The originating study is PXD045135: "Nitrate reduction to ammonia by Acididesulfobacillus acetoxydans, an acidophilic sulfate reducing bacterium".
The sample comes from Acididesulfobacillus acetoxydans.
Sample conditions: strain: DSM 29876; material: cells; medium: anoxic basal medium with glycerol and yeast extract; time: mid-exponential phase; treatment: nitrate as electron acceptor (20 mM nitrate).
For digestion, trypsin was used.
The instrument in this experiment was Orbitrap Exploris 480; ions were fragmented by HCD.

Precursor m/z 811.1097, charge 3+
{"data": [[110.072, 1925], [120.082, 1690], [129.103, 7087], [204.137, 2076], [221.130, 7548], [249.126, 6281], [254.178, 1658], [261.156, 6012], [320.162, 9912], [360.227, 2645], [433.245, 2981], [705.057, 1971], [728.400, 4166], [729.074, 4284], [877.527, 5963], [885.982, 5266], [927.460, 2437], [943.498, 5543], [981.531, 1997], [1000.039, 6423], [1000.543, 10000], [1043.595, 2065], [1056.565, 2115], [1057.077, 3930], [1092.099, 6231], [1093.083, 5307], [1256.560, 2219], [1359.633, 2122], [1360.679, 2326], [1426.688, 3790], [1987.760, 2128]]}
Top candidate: TFALIDHEAEEGIKGFLSIVGGK - 0.99
PTMs: none
Formula: C111H175N27O34
Monoisotopic mass: 2430.2795 Da
Precursor mass error: +11.4 ppm
Share of listed intensity explained: 79%
Bonds covered: 12 of 22
Protein match: glycerol-3-phosphate dehydrogenase (DEACI_1301, A0A8S0W2E3)
Location: 339-361
Measured neutral mass: 2430.307 Da
Residues the ladder does not order: T1-F2, H7-E8, A9-E11, G12-I13, G15-I19, G22-K23
Assignments:
Imm-H	110.07
Imm-F	120.08
y1-H2O	129.10
y2	204.14
a2	221.13
b2	249.13
y3	261.16
b3	320.16
y4	360.23
b4	433.25
y21+++	728.40
y9	877.53
y17++	885.98
b8	927.46
y18++	943.50
y19++	1000.04
y19++ M+1	1000.54
y20++	1056.57
y21++	1092.10
b11	1256.56
b13	1426.69